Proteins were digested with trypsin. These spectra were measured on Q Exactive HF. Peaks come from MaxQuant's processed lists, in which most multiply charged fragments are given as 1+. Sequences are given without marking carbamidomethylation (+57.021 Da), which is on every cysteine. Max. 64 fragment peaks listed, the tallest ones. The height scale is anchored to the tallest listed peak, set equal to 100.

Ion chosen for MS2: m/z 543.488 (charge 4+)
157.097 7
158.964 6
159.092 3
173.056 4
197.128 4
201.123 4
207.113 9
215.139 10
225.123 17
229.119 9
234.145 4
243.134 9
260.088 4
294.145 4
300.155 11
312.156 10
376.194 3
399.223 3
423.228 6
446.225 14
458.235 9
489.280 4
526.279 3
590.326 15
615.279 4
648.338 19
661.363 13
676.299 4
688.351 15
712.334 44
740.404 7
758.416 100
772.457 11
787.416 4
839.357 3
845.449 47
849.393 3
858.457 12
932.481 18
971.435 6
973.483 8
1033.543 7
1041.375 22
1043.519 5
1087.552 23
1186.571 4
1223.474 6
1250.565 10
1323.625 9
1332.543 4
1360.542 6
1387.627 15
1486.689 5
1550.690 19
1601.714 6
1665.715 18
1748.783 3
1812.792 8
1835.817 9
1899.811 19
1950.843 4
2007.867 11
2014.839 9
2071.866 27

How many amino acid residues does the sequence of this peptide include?
Peptide length = 18 residues.

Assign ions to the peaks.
{"157.10": "b2", "260.09": "int GDS", "615.28": "y5", "648.34": "y6-CH4SO", "712.33": "y6", "849.39": "y7", "1186.57": "y10-CH4SO", "1250.57": "y10", "1323.63": "y11-CH4SO", "1387.63": "y11", "1486.69": "y12-CH4SO", "1550.69": "y12", "1601.71": "y13-CH4SO", "1665.72": "y13", "1748.78": "y14-CH4SO", "1812.79": "y14", "1835.82": "y15-CH4SO", "1899.81": "y15", "1950.84": "y16-CH4SO", "2007.87": "y17-CH4SO", "2014.84": "y16", "2071.87": "y17"}

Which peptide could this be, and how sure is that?
VGDSFDYHCQLHPYM[Oxidation]TGK
Reliability: 99%

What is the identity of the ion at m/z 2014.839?
Ion y16 is the peak at m/z 2014.839: the last 16 residues (DSFDYHCQLHPYMTGK), charge 1+.

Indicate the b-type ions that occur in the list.
b2.

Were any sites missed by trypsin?
The peptide contains none.

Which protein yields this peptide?
Putative blue (Type 1) copper domain protein (NVIE_027550, A0A060HVG4), residues 150 to 167.